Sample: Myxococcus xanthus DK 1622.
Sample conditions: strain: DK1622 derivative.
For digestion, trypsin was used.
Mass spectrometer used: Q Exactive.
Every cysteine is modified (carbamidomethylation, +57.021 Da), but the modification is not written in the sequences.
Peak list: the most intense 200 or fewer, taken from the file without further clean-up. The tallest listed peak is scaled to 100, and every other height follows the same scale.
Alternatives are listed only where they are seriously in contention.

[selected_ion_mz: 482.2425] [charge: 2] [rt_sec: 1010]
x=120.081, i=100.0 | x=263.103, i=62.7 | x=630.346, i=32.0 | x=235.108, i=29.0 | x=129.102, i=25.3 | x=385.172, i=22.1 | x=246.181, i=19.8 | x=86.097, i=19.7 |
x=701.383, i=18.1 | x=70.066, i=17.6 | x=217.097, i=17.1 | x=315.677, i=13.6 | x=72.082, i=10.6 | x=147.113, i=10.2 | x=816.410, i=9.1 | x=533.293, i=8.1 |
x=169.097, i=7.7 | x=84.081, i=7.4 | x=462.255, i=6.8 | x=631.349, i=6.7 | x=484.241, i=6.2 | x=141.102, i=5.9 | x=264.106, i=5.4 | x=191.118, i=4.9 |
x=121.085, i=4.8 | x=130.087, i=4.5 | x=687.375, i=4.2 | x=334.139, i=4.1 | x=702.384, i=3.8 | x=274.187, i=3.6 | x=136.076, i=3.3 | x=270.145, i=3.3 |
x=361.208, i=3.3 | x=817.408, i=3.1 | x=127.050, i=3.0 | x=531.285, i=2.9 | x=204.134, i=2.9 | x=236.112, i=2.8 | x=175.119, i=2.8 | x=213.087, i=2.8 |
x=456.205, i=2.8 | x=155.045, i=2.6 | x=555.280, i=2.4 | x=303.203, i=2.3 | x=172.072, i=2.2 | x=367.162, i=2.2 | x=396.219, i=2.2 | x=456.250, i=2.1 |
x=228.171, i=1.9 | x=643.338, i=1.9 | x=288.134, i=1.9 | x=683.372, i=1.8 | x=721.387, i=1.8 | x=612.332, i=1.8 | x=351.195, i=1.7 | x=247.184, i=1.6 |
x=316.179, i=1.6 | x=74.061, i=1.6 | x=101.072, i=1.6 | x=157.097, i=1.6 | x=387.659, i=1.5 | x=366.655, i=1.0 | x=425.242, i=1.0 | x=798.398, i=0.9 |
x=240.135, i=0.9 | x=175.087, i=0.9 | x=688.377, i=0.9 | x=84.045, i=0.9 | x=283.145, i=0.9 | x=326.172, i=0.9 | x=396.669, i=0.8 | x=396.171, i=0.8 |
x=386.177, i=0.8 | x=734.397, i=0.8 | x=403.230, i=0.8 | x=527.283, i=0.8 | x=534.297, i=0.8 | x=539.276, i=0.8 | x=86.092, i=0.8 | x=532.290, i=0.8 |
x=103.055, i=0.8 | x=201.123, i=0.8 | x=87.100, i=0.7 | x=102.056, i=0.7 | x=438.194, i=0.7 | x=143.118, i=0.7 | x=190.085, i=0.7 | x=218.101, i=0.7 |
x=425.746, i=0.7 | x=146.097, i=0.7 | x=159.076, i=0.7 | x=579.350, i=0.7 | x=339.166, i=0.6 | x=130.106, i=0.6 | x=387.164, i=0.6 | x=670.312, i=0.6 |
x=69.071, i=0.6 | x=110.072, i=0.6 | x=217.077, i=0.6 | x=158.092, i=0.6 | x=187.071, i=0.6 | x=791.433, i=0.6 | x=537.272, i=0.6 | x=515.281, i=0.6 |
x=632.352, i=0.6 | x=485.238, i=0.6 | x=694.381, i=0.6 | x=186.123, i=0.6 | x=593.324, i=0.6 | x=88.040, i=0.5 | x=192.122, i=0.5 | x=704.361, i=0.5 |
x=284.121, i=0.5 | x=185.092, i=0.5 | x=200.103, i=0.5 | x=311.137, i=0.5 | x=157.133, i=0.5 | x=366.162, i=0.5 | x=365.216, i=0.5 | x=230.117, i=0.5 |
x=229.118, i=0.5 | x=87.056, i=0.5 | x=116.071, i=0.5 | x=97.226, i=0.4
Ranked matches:
  FDAPATDVK: 99%
Monoisotopic mass: 962.4709 Da; Precursor mass error: -0.5 ppm; Share of listed intensity explained: 78%; Bonds covered: 8 of 8; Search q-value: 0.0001; Protein match: Lipoprotein (MXAN_2276, Q1DA26); Protein positions: 61-69; Species: Myxococcus xanthus
Interpreted peaks:
| m/z | ion |
|---|---|
| 70.066 | imm. P |
| 72.082 | imm. V |
| 74.061 | imm. T |
| 84.081 | imm. K-NH3 |
| 88.040 | imm. D |
| 120.081 | imm. F |
| 121.085 | imm. F isotope |
| 129.102 | y1-H2O |
| 130.087 | y1-NH3 |
| 130.106 | y1-H2O isotope |
| 141.102 | internal-AP-CO |
| 147.113 | y1 |
| 159.076 | internal-DA-CO |
| 169.097 | internal-AP |
| 187.071 | internal-DA |
| 228.171 | y2-H2O |
| 235.108 | a2 |
| 236.112 | a2 isotope |
| 240.135 | internal-APA |
| 246.181 | y2 |
| 247.184 | y2 isotope |
| 263.103 | b2 |
| 264.106 | b2 isotope |
| 270.145 | internal-PAT |
| 315.677 | y6^2+ |
| 316.179 | y6^2+ isotope |
| 334.139 | b3 |
| 351.195 | y7^2+ |
| 361.208 | y3 |
| 385.172 | internal-PATD |
| 386.177 | internal-PATD isotope |
| 462.255 | y4 |
| 484.241 | internal-PATDV |
| 515.281 | y5-H2O |
| 533.293 | y5 |
| 534.297 | y5 isotope |
| 612.332 | y6-H2O |
| 630.346 | y6 |
| 631.349 | y6 isotope |
| 632.352 | y6 2nd isotope |
| 683.372 | y7-H2O |
| 701.383 | y7 |
| 702.384 | y7 isotope |
| 798.398 | y8-H2O |
| 816.410 | y8 |
| 817.408 | y8 isotope |